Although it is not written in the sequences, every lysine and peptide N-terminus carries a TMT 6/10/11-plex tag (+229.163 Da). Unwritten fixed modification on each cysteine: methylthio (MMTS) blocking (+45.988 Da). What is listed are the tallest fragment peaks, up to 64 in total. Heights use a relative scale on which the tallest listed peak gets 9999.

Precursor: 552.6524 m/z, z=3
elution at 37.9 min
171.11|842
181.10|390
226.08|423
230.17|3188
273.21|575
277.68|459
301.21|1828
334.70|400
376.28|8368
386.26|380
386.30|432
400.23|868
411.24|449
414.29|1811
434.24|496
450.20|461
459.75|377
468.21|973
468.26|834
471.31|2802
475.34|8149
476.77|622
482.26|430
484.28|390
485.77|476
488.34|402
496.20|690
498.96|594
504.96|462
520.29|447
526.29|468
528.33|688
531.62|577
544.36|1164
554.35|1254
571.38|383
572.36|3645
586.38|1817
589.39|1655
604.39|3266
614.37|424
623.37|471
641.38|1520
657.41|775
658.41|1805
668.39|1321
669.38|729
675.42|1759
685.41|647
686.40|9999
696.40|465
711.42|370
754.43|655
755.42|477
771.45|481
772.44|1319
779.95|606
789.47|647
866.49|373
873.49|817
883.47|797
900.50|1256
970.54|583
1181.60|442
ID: ALGTNPTN[-17.0265]AEVK (75%); else other (25%)
What each peak is: 171.11 is int LG; 230.17 is cleaved tag; 273.21 is a1; 301.21 is b1; 376.28 is y1; 386.30 is a2; 414.29 is b2; 471.31 is b3; 475.34 is y2; 476.77 is y7-H2O²⁺; 485.77 is y7²⁺; 496.20 is int PTN[-17.0265]AE; 544.36 is a4; 554.35 is b4-H2O; 572.36 is b4; 586.38 is y3-H2O; 604.39 is y3; 657.41 is y4-H2O; 658.41 is a5; 668.39 is b5-H2O; 669.38 is b5-NH3; 675.42 is y4; 686.40 is b5; 754.43 is y5-H2O; 755.42 is y5-NH3; 772.44 is y5; 866.49 is b7-H2O; 873.49 is y6; 970.54 is y7; 1181.60 is b10

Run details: Sample from Mus musculus. Sample details: strain: C57BL/6J; material: quadriceps muscle; extract: TiO2 phosphopeptide enrichment (acetyl-lysine flow-through); sex: female; mixed groups: young, aged, aged + Corylin, pooled reference. The digest was prepared with trypsin. Mass spectrometer: Orbitrap Fusion Lumos.